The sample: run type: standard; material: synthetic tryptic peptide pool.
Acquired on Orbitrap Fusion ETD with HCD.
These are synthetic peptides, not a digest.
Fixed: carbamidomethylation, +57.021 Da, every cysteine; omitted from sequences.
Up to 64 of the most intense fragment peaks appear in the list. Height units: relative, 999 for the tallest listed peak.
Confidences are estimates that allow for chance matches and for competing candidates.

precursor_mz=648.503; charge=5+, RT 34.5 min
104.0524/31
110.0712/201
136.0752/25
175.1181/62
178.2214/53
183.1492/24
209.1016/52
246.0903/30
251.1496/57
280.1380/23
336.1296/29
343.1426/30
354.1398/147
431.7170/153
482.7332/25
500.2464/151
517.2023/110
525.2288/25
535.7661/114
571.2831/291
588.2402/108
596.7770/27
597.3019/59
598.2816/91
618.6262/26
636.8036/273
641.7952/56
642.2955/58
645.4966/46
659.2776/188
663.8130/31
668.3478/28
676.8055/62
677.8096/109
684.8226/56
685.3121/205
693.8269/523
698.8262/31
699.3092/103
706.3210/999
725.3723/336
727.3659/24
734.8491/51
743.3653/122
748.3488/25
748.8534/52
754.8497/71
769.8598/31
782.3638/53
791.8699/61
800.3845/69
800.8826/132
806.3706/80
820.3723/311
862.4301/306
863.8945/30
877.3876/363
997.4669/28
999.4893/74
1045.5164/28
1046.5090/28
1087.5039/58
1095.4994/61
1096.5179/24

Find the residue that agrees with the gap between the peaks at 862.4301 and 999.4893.
Taking the difference yields 137.0592, in agreement with histidine (H), residue mass 137.0589.

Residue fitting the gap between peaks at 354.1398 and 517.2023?
Delta = 163.0625; match: tyrosine (Y) (residue mass 163.0633).

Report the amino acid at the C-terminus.
That is arginine (R).

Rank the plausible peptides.
SEHYAAPQLHGYGPMNVNMAAHHGAGAFFR
Confidence: confident

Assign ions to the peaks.
imm. M 104.0524, imm. H 110.0712, imm. Y 136.0752, y1 175.1181, internal AH 209.1016, internal MN 246.0903, internal LH 251.1496, internal AAH 280.1380, b3-H2O 336.1296, internal PMN 343.1426, b3 354.1398, y8²⁺ 431.7170, y9²⁺ 500.2464, b4 517.2023, y10²⁺ 535.7661, y11²⁺ 571.2831, b5 588.2402, y12²⁺ 636.8036, b6 659.2776, y6 668.3478, b12²⁺ 677.8096, y13-NH3²⁺ 685.3121, y13²⁺ 693.8269, b13²⁺ 706.3210, y7 725.3723, y14-NH3²⁺ 734.8491, y14²⁺ 743.3653, b14²⁺ 754.8497, y15-NH3²⁺ 791.8699, y15²⁺ 800.3845, y15²⁺ iso1 800.8826, b15²⁺ 820.3723, y8 862.4301, b16²⁺ 877.3876, b9 997.4669, y9 999.4893

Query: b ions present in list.
b3, b4, b5, b6, b9, b12, b13, b14, b15 and b16.

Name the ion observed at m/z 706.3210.
For m/z 706.3210, the assignment is b13²⁺: the first 13 residues (SEHYAAPQLHGYG), charge 2+.